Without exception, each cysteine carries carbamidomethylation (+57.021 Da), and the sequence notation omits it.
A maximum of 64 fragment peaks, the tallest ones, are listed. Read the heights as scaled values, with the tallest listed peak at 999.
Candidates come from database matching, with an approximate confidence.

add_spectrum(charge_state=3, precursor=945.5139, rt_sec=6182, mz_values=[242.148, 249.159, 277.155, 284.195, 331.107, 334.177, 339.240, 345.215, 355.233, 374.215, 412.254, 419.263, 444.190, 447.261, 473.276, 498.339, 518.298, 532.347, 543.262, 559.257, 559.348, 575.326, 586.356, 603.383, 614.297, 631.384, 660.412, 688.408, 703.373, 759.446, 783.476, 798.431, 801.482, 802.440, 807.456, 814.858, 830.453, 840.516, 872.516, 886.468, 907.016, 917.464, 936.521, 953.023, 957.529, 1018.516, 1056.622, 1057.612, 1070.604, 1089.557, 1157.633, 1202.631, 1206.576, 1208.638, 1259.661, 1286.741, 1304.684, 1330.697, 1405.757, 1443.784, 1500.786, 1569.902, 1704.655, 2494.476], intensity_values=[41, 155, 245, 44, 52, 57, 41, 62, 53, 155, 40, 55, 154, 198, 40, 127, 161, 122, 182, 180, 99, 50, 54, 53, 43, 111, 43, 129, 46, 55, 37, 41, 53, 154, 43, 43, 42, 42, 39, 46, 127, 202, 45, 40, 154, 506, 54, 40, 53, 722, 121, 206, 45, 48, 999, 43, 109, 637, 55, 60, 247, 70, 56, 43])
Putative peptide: KIFPMGDRLYIGLAGLATDVQ[+0.9840]TVAQR [95%]
Molecular formula: C127H208N34O37S; Precursor mass error: +1.4 ppm; Cleavages seen: 13 of 25; Protein: Proteasome subunit beta type-3 (PSMB3, P49720); Position in protein: 41-66; Stretches of unproven order: K1-Y10, Q21-T22, A24-R26
Peak labels: y12 (1259.661) | y10 (1089.557) | y13 (1330.697) | y9 (1018.516) | y15 (1500.786) | int(LY) (277.155) | y11 (1202.631) | y8 (917.464) | int(LYIG) (447.261) | int(LY-CO) (249.159) | y3 (374.215) | y7 (802.440) | y14 (1443.784) | int(YIG) (334.177) | int(IGLA) (355.233) | y6 (703.373) | y18-H2O^2 (936.521) | int(IGL) (284.195) | y16^2 (807.456) | int(GLA) (242.148) | y16-H2O^2 (798.431) | y4 (473.276)
Another precursor seems to contribute: TLTGNTFSLADCIPLLR (2+, m/z 946.50): y4 (498.339) | y9 (1070.604) | y10 (1157.633) | y12 (1405.757)

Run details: Source species: Homo sapiens. Sample conditions: strain: NB4; material: cells; medium: RPMI-1640; method: label-free nanoLC-MS/MS, Q Exactive, Top10 HCD. The fragments were produced by HCD.